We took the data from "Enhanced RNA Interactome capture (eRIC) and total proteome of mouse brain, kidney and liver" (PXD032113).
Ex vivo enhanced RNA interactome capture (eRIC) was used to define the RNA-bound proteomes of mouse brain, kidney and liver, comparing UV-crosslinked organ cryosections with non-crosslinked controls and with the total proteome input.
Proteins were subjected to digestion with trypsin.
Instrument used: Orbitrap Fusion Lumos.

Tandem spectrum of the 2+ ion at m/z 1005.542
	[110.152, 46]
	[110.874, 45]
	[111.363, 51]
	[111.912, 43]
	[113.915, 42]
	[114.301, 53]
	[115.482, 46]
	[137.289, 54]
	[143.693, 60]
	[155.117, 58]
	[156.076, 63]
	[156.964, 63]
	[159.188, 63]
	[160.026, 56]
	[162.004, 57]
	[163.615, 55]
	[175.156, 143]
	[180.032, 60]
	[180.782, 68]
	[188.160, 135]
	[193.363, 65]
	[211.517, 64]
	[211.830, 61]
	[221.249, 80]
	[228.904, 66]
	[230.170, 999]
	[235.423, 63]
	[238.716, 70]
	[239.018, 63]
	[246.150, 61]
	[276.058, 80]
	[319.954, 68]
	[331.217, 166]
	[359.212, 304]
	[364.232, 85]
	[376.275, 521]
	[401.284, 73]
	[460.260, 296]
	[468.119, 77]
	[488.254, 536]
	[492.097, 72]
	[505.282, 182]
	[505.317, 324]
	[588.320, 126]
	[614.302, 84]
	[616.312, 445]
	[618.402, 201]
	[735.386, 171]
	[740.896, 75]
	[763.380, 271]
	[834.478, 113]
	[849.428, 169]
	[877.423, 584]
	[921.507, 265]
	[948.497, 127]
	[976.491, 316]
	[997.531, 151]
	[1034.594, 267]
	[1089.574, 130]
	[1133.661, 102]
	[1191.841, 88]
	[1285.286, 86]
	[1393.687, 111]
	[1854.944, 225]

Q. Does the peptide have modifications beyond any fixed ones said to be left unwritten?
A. Yes, list a TMT 6/10/11-plex tag on the N-terminus and a TMT 6/10/11-plex tag on K13.

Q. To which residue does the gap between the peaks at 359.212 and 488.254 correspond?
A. The distance between the peaks is 129.042, which fits the residue mass of glutamate (E), 129.043.

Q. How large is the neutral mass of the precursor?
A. 2009.069 Da. Working: subtract the proton mass 1.00728 from the m/z, then multiply by 2.

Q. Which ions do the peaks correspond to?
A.
376.275 → y1 +K(+229.16)
505.317 → y2 +E
618.402 → y3 +L
834.478 → y5 +SE
921.507 → y6 +S
1034.594 → y7 +L
1133.661 → y8 +V
359.212 → b1 +(+229.16)-E
488.254 → b2 +E
616.312 → b3 +Q
763.380 → b4 +F
877.423 → b5 +N
976.491 → b6 +V
1089.574 → b7 +L
331.217 → a1
460.260 → a2
588.320 → a3
735.386 → a4
849.428 → a5
948.497 → a6
230.170 → intact tag

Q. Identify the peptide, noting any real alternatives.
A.
#1 (+229.16)-EEQFNVLSSELEK(+229.16) (high, 99%)

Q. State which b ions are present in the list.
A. b1, b2, b3, b4, b5, b6 and b7.

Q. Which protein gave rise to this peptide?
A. CAP-Gly domain-containing linker protein 1 (Clip1, Q922J3), residues 838 to 850.